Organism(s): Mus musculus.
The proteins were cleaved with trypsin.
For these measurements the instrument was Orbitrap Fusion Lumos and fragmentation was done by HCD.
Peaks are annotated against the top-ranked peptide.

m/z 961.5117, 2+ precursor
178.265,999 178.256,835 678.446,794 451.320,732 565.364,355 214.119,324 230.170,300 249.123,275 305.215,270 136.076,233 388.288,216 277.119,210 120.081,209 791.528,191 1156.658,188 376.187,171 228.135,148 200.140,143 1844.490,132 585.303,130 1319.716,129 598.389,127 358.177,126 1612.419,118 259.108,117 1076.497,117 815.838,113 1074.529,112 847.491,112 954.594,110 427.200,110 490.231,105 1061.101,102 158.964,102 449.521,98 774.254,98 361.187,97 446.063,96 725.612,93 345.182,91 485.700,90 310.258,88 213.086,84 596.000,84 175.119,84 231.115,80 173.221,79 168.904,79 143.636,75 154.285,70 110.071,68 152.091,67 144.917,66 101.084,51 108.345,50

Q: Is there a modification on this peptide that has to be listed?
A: Yes, it carries a TMTpro tag on K13.

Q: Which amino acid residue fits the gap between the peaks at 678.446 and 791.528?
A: For a gap of 113.082, the match is leucine or isoleucine (L/I), with residue mass 113.084.

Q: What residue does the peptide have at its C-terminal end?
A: It is lysine (K).

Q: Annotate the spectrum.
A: {"immonium F": 120.081, "immonium Y": 136.076, "internal NL-28": 200.140, "internal VN": 214.119, "internal NL": 228.135, "a2": 249.123, "b2-18": 259.108, "b2": 277.119, "cleaved tag": 305.215, "b3-18": 358.177, "internal FVN": 361.187, "b3": 376.187, "y1": 451.320, "b4": 490.231, "y2": 565.364, "b5-18": 585.303, "y3": 678.446, "y4": 791.528, "y5": 954.594, "y7": 1156.658, "y8": 1319.716}

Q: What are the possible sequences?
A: EFVNLYSDYILNK(tmtpro)
Match probability: 90%

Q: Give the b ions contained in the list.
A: b2, b3 and b4.